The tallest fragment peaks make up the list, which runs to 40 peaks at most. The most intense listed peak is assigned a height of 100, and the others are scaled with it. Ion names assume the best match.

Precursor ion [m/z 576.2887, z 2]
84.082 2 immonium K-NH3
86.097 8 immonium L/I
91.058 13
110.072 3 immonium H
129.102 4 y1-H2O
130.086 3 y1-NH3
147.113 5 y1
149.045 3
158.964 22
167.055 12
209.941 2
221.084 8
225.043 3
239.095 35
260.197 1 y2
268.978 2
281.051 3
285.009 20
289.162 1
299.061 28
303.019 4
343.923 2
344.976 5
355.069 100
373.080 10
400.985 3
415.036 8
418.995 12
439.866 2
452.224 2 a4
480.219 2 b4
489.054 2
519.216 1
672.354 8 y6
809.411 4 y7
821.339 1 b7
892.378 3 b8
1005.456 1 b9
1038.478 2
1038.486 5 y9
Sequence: INDHPDEALK (prob. 0.90)
Formula: C49H78N14O18
Calculated monoisotopic mass: 1150.5619 Da
Mass error: +0.9 ppm
Intensity explained: 15%
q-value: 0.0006
Source protein: ABC uptake transporter, substrate-binding protein (NVIE_024150, A0A060HND3)
Protein positions: 277-286
Observed mass: 1150.563 Da
Peptide ends: one end was not made by the enzyme

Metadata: The sample was taken from Nitrososphaera viennensis EN76. The study characterises the membrane protein complexes of the ammonia-oxidizing archaeon Nitrososphaera viennensis to determine the subunit composition of the ammonia monooxygenase (AMO) complex. Membrane proteins from bioreactor-grown cells were separated by blue native PAGE, and gel bands were analysed by proteomics. The main AMO band was further resolved by SDS-Tricine-PAGE, and an AmoC band was digested with trypsin, chymotrypsin or GluC to distinguish AmoC homologs. Recorded for this sample: strain: EN76; material: membrane fraction; medium: freshwater medium with ammonium chloride and pyruvate; setting: continuous bioreactor culture; extract: n-dodecyl-beta-D-maltoside solubilised membrane proteins, gel bands. Digestion protease: trypsin. Tandem mass spectra were obtained on Q Exactive HF. Note that fragments of known charge are reported as if singly charged.